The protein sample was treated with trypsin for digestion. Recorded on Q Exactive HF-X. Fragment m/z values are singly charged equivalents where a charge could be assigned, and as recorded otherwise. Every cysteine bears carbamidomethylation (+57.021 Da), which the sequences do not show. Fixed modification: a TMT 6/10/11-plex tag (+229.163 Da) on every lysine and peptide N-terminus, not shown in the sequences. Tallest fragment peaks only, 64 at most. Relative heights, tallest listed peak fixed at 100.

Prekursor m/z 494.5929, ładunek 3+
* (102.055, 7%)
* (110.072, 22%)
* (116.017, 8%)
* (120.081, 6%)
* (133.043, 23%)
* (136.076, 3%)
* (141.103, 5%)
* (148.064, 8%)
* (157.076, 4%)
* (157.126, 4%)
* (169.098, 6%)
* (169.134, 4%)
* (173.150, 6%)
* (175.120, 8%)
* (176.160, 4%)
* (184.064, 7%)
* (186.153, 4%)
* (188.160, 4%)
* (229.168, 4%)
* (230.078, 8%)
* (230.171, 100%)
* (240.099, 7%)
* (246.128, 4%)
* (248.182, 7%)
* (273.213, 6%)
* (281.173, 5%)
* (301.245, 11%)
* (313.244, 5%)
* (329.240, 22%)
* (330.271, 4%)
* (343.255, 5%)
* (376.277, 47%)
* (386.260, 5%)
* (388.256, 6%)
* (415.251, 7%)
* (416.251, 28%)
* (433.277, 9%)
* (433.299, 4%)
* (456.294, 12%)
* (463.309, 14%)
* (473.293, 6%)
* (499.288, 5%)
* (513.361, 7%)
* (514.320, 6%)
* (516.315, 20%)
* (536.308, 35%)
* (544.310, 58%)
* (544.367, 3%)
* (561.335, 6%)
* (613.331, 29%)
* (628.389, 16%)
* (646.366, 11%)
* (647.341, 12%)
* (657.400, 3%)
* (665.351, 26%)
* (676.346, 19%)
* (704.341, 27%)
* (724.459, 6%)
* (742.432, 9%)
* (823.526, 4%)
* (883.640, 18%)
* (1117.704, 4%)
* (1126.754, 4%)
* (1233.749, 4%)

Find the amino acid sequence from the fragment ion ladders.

The precursor ion at m/z 494.5929 carries charge 3+, so its neutral mass is 1480.757 Da.

The y ions, taken from the C-terminus, build up from water plus a proton (19.018):
y1 376.277: +357.259 = K(+229.16)
y2 536.308: +160.031 = C(+57.02)
y3 665.351: +129.043 = E
Subtracting the last y ion from MH+: 816.41 = a gap, left open

b series from the N-terminal end, starting value H+ (1.007):
b1 416.251: +415.244 = W with the terminal +229.16
b2 544.310: +128.059 = Q
b3 704.341: +160.031 = C(+57.02)

From b 704.341, y 665.351 and the neutral mass: 113.08 = L/I

It matches WQCIECK, which is 1480.757 Da by calculation. These steps cannot tell L from I.

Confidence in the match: 0.99
Matched peaks:
  102.055 E immonium
  133.043 C(cam) immonium
  230.171 whole tag
  376.277 y1
  388.256 a1
  416.251 b1
  516.315 a2
  536.308 y2
  544.310 b2
  647.341 y3-H2O
  665.351 y3
  676.346 a3
  704.341 b3